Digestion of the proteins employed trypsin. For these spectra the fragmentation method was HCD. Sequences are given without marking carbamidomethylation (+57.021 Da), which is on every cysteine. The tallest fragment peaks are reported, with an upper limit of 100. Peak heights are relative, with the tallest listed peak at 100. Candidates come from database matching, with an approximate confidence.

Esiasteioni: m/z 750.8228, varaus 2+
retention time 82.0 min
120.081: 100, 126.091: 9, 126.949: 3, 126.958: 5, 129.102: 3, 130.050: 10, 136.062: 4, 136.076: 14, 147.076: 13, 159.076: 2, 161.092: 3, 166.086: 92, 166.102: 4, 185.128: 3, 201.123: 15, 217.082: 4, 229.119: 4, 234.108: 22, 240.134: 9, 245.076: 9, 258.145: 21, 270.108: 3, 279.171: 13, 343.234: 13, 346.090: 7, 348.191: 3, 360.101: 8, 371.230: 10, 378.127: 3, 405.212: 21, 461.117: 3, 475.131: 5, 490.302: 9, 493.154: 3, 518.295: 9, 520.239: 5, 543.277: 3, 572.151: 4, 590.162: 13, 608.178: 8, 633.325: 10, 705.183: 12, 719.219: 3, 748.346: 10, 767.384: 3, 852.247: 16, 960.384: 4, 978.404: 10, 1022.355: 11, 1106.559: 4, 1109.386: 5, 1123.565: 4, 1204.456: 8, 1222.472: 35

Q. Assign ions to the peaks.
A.
immonium F: 120.081
y1: 166.086
b2: 201.123
internal DE-CO: 217.082
internal DL: 229.119
b3-H2O: 240.134
internal DE: 245.076
b3: 258.145
y2: 279.171
a4: 343.234
internal DDD: 346.090
internal DDE: 360.101
b4: 371.230
internal FDD: 378.127
internal SGLF: 405.212
internal DDDD: 461.117
internal DDDE: 475.131
a5: 490.302
internal FDDD: 493.154
b5: 518.295
b6: 633.325
b7: 748.346
b9-H2O: 960.384
b9: 978.404
b11-H2O: 1204.456
b11: 1222.472

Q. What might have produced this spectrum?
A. ISGLFDDDDEDLF (secure, 99%)

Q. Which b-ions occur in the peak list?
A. b2, b3, b4, b5, b6, b7, b9 and b11.

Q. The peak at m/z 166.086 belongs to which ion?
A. For m/z 166.086, the assignment is y1: the last residue (F), charge 1+.